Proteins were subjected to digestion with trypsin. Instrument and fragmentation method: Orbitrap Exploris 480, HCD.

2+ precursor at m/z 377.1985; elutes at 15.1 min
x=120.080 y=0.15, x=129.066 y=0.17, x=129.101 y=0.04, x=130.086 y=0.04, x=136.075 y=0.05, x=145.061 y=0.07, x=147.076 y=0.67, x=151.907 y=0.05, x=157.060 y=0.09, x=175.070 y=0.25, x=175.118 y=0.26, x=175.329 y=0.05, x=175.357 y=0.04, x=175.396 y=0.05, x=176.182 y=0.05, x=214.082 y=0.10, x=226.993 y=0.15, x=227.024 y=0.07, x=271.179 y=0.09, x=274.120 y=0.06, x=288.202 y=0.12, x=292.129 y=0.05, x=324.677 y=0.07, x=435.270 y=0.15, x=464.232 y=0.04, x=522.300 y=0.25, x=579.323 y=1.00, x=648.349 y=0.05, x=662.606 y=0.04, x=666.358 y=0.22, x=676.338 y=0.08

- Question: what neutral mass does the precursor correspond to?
  In daltons, 752.382, from (m/z − 1.00728) × 2.

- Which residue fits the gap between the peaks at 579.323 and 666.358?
  Here the gap is 87.035, a match for serine (S) with its residue mass of 87.032.

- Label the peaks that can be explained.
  {"175.12": "y1", "435.27": "y3", "522.30": "y4", "579.32": "y5", "666.36": "y6", "175.07": "b2", "648.35": "y6-H2O", "324.68": "y6-H2O^2", "157.06": "b2-H2O", "214.08": "b3-H2O", "147.08": "a2", "145.06": "internal-SG", "120.08": "imm. F"}

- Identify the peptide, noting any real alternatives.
  #1 SSGSLFR	secure, 98%

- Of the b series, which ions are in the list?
  b2.

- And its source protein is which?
  Laminin subunit alpha-3 (LAMA3, Q16787), residues 780 to 786.

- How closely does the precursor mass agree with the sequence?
  Calculated m/z: 377.1981; error: +1.0 ppm.